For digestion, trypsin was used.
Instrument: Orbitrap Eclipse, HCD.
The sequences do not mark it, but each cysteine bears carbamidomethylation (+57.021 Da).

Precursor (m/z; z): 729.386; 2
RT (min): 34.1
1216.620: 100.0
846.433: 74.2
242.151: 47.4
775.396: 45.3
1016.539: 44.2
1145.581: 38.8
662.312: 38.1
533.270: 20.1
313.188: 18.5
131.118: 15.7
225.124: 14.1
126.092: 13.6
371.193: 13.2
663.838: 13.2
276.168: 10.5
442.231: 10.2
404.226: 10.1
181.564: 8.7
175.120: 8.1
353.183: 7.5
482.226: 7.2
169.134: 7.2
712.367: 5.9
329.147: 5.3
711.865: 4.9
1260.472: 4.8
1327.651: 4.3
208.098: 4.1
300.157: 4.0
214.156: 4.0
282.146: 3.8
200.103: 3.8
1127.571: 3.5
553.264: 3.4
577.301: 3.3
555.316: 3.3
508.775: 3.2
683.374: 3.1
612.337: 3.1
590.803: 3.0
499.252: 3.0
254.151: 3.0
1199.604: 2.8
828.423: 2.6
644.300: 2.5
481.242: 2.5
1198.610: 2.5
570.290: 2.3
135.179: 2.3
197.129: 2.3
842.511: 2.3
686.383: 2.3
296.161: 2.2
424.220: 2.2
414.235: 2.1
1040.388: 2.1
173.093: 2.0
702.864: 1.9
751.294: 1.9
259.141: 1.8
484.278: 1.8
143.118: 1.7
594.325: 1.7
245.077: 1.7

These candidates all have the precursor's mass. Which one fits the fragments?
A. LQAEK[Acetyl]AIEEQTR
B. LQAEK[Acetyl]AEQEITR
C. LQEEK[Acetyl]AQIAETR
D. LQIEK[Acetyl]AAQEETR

Choose A, LQAEK[Acetyl]AIEEQTR. Matched b and y ion counts: 16 for A, 13 for B, 5 for C and 6 for D.

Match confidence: 0.99
Labelled peaks:
175.120 → y1
276.168 → y2
404.226 → y3
533.270 → y4
662.312 → y5
775.396 → y6
846.433 → y7
1016.539 → y8
508.775 → y8++
1145.581 → y9
1216.620 → y10
242.151 → b2
313.188 → b3
442.231 → b4
612.337 → b5
683.374 → b6
259.141 → y2-NH3
644.300 → y5-H2O
828.423 → y7-H2O
1127.571 → y9-H2O
1198.610 → y10-H2O
1199.604 → y10-NH3
1327.651 → y11-NH3
663.838 → y11-H2O++
225.124 → b2-NH3
296.161 → b3-NH3
424.220 → b4-H2O
594.325 → b5-H2O
214.156 → a2
414.235 → a4
200.103 → internal-QA
282.146 → internal-EK[Acetyl]-H2O
300.157 → internal-EK[Acetyl]
329.147 → internal-QAE
353.183 → internal-AEK[Acetyl]-H2O
371.193 → internal-AEK[Acetyl]
484.278 → internal-EK[Acetyl]AI
499.252 → internal-QAEK[Acetyl]
126.092 → imm. K(ac)-NH3
143.118 → imm. K(ac)